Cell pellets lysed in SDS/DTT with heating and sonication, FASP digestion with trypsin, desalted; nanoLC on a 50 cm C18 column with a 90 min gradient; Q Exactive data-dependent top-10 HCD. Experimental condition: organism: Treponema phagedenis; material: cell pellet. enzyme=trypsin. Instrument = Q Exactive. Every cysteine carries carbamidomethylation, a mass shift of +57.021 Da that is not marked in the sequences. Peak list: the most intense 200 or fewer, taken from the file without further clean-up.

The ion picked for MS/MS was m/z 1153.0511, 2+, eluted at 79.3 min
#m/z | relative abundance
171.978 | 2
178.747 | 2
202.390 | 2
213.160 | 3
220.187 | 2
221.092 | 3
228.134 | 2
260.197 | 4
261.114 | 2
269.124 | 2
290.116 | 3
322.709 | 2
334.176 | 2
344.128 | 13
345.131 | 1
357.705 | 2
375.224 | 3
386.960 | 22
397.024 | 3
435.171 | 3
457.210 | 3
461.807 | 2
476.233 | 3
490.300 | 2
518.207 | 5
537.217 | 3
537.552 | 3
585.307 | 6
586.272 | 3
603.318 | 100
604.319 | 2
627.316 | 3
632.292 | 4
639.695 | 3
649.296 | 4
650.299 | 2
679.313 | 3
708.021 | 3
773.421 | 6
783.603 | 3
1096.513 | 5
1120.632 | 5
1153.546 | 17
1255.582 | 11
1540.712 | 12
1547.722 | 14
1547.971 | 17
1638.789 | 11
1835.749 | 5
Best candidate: YGMTTIVDAVSAYCGIPMDLK
Certainty: 0.90
Mods: only the fixed ones | Formula: C101H161N23O32S3 | Calculated mass: 2304.0840 Da | Intensity explained: 51% | Protein: 2-aminoethylphosphonate--pyruvate transaminase (FUT82_08635, A0A0B7GPP9) | Location: 408-428 | Order not shown by the fragments: Y1-G2, M3-I6, V7-A12, Y13-C14, G15-I16, P17-M18, L20-K21
Fragment annotation:
  213.160 int IV
  221.092 b2
  260.197 y2
  290.116 int GMT
  344.128 int PMD
  345.131 int PMD isotope
  375.224 y3
  435.171 b4-H2O
  457.210 int IPMD
  585.307 y5-H2O
  603.318 y5
  604.319 y5 isotope
  649.296 b6-H2O
  650.299 b6-H2O isotope
  773.421 y7
  1096.513 y9
  1638.789 y15